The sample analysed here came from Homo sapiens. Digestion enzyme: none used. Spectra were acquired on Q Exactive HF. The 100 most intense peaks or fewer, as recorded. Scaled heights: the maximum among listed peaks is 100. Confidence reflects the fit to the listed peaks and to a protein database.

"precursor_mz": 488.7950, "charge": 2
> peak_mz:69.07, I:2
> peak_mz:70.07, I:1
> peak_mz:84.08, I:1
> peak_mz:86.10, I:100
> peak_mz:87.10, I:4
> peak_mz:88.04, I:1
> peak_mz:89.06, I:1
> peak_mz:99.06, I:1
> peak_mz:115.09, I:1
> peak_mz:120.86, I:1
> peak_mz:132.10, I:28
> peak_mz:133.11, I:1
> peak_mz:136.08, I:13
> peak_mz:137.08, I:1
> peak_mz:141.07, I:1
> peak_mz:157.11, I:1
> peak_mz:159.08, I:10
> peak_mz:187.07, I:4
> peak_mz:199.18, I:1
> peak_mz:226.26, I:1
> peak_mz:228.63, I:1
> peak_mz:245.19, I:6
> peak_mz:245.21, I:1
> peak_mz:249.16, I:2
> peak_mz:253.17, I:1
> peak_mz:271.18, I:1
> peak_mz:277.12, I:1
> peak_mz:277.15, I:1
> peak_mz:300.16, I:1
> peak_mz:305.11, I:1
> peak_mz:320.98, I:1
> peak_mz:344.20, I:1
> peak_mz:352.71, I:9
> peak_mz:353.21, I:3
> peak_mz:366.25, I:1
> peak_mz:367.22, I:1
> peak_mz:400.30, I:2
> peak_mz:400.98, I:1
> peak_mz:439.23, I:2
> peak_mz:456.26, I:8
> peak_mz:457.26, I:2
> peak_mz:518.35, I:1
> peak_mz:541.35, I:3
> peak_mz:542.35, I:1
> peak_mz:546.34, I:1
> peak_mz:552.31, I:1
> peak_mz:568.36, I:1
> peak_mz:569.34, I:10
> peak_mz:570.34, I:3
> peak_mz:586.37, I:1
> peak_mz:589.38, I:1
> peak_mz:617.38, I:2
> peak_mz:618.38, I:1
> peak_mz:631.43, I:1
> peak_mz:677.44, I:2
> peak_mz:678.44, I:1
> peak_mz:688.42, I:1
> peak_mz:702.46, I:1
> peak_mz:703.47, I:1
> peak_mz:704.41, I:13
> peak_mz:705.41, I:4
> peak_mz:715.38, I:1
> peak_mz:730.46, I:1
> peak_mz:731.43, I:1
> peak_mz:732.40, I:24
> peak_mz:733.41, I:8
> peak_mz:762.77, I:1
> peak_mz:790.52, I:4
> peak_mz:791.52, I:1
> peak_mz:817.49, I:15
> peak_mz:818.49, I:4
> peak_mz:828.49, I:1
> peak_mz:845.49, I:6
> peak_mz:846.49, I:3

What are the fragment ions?
132.10 y1 | 245.19 y2 | 677.44 y5 | 790.52 y6 | 187.07 b2 | 300.16 b3 | 456.26 b4 | 228.63 b4^2+ | 569.34 b5 | 732.40 b6 | 845.49 b7 | 439.23 b4-NH3 | 552.31 b5-NH3 | 715.38 b6-NH3 | 88.04 a1 | 159.08 a2 | 541.35 a5 | 704.41 a6 | 817.49 a7 | 249.16 internal-LY-CO | 277.15 internal-LY | 546.34 internal-LRLY | 86.10 L/I immonium | 136.08 Y immonium | 87.10 L/I immonium isotope | 133.11 y1 isotope | 137.08 Y immonium isotope | 457.26 b4 isotope | 542.35 a5 isotope | 570.34 b5 isotope | 678.44 y5 isotope | 705.41 a6 isotope | 733.41 b6 isotope | 791.52 y6 isotope | 818.49 a7 isotope

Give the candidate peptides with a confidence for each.
#1 DALRLYLI (firm, 98%)